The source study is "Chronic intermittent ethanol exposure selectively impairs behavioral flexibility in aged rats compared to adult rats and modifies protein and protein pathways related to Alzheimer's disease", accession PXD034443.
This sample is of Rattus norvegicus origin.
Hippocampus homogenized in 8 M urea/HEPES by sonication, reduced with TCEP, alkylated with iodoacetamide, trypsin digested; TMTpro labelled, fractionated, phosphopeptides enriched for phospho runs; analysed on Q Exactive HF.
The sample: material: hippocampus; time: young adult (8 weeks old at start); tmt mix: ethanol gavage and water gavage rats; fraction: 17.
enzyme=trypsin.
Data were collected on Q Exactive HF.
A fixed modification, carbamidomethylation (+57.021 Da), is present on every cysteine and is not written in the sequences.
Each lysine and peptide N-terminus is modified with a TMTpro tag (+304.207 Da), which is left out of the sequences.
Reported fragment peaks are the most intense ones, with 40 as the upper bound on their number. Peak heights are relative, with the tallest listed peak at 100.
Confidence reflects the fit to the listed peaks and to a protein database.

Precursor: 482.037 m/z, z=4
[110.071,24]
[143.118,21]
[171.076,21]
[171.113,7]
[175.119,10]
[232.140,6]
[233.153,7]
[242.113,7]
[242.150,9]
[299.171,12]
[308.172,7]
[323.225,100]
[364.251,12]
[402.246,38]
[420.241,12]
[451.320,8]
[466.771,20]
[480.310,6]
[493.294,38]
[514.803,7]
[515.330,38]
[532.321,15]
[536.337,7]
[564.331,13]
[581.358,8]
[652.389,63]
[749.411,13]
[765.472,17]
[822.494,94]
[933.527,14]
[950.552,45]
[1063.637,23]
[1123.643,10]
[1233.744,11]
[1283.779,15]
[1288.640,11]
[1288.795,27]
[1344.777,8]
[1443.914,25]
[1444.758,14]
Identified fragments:
822.49: y8
652.39: y6
950.55: y9
402.25: y4
515.33: y5
493.29: b2
110.07: imm. H
1063.64: y10
143.12: int. GI-CO
765.47: y7
532.32: y10^2
933.53: y9-NH3
749.41: b5
564.33: b3
299.17: int. QGI
1233.74: y12
175.12: y1
242.15: int. LQ
1344.78: y13-NH3
171.11: int. GI
536.34: a3
308.17: int. GLH
232.14: y2
Sequence: TSAQGILQGLHLGLGR
Confidence in the match: near certain
Theoretical neutral mass: 1924.1179 Da
Intensity explained: 63%
Bonds covered: 13 of 15
Protein: Major facilitator superfamily domain-containing protein 6 (Mfsd6, A6INV8)
Protein positions: 571-586
Precursor neutral mass: 1924.119 Da
Order taken from the database: T1-S2, G13-L14